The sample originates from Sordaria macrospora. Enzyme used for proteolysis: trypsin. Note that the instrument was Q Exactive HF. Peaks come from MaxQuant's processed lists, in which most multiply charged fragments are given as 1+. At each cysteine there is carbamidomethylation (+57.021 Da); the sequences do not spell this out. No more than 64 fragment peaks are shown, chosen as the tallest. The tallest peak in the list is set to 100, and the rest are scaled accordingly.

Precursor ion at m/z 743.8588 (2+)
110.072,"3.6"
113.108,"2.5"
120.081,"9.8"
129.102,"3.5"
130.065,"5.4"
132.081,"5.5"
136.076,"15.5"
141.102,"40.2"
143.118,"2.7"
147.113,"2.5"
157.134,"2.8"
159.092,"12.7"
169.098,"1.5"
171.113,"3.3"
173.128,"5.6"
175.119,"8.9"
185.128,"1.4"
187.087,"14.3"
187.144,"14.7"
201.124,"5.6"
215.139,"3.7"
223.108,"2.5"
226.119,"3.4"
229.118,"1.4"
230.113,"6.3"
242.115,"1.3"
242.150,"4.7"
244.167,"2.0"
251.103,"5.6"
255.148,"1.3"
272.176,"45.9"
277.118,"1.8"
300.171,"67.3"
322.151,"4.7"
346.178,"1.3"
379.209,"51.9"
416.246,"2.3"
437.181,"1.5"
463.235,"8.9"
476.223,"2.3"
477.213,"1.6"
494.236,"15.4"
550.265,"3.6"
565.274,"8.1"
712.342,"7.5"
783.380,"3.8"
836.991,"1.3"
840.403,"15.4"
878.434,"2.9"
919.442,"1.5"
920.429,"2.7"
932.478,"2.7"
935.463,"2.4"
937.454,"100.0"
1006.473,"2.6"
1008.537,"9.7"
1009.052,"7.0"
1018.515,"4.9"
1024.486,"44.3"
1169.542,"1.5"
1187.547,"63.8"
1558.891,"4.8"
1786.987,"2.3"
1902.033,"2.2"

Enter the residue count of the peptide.
Peptide length = 13 residues.

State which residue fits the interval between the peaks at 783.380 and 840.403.
The spacing of 57.023 matches glycine (G), whose residue mass is 57.021.

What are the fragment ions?
y9 = 937.454, b2 = 300.171, y11 = 1187.547, y3 = 379.209, a2 = 272.176, y10 = 1024.486, imm. Y = 136.076, y8 = 840.403, y4 = 494.236, imm. W = 159.092, imm. F = 120.081, b3 = 463.235, y1 = 175.119, y5 = 565.274, y6 = 712.342, YS internal = 251.103, y7 = 783.380, b4 = 550.265, PGA internal = 226.119, y9-NH3 = 920.429, y10-H2O = 1006.473, YS-CO internal = 223.108, y4-H2O = 476.223, y4-NH3 = 477.213, WYS internal = 437.181, y11-H2O = 1169.542, SPG internal = 242.115

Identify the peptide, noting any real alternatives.
LWYSPGAFAN(+0.98)GFR [very high, 99%]

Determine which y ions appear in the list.
y1, y3, y4, y5, y6, y7, y8, y9, y10 and y11.

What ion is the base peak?
Assignment for m/z 937.454: y9, i.e. the last 9 residues (PGAFANGFR), charge 1+.